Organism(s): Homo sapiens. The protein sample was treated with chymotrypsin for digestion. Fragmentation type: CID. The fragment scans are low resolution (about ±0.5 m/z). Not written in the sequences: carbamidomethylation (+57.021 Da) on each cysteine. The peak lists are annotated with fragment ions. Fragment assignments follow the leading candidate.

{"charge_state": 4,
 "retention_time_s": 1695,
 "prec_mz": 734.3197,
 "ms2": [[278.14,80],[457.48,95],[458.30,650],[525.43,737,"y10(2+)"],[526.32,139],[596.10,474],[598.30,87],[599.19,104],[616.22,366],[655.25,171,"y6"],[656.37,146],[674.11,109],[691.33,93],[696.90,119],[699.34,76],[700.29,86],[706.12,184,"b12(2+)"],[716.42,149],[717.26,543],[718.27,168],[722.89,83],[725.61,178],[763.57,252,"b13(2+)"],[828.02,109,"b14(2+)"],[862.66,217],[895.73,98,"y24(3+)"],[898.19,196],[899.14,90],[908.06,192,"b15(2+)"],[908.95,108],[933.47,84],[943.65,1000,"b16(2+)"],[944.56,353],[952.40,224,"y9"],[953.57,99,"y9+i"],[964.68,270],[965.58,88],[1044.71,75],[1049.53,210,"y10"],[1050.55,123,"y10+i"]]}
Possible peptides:
* HLNEEGTRCVDVDECAPPAEPCGKGH (99%)
Elemental formula: C118H184N38O44S3 | Calculated mass: 2933.2491 Da | Error: +0.2 ppm | Intensity explained: 39% | Cleavages seen: 8 of 25 | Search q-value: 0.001 | Protein's organism: Homo sapiens | Measured neutral mass: 2933.250 Da | Specificity: one end was not made by the enzyme | Residues whose order the peaks leave open: H1-L2, N3-V12, P18-E20, P21-H26